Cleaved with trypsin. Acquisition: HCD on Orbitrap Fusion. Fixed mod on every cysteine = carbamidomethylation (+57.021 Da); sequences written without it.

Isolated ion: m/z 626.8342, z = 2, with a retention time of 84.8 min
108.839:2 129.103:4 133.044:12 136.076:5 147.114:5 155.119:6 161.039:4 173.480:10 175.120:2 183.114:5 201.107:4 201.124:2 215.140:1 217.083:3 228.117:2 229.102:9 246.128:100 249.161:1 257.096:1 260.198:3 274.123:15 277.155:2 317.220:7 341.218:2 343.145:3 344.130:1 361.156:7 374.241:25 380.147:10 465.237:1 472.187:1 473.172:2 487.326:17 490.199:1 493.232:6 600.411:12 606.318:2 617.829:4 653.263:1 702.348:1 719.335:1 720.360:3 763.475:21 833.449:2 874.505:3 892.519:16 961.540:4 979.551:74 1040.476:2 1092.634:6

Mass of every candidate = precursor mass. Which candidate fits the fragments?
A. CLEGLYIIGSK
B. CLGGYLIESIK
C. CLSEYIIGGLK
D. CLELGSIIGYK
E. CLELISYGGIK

Candidate C.

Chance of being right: 99%
Peaks accounted for:
a2: 246.13
y9: 979.55
y4: 374.24
y7: 763.48
y5: 487.33
y8: 892.52
b2: 274.12
y6: 600.41
a1: 133.04
int. SEY: 380.15
b3: 361.16
y3: 317.22
int. LSEY: 493.23
y10: 1092.63
y1: 147.11
immonium Y: 136.08
int. LS-18: 183.11
precursor-18(2+): 617.83
y1-18: 129.10
y9-18: 961.54
b3-18: 343.15
int. SE: 217.08
y8-18: 874.51
y2: 260.20
int. LS: 201.12
int. IIGG: 341.22
int. YI: 277.16
int. YI-28: 249.16
b5: 653.26
b4-18: 472.19
b4: 490.20